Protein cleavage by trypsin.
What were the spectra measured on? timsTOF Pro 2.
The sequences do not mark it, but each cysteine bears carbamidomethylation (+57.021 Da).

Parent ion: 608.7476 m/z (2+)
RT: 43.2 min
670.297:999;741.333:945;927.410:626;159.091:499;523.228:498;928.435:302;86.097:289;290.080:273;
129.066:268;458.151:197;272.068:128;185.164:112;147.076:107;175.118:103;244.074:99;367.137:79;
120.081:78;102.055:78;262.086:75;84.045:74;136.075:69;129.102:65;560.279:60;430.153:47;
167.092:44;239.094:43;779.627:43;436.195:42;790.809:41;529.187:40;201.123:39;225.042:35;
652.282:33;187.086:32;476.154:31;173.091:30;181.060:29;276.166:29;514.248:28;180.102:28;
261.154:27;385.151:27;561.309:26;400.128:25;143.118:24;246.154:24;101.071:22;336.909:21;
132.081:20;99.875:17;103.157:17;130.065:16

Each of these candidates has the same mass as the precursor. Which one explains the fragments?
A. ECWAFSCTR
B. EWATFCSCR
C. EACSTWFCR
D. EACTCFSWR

Answer: A (ECWAFSCTR).

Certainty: almost certain, 99%
Fragment annotation:
mz,ion
84.05,immonium E-H2O
102.06,a1
120.08,immonium F
159.09,immonium W
175.12,y1
262.09,a2
272.07,b2-H2O
276.17,y2
290.08,b2
436.20,y3
458.15,b3-H2O
476.15,b3
523.23,y4
529.19,b4-H2O
652.28,y5-H2O
670.30,y5
741.33,y6
927.41,y7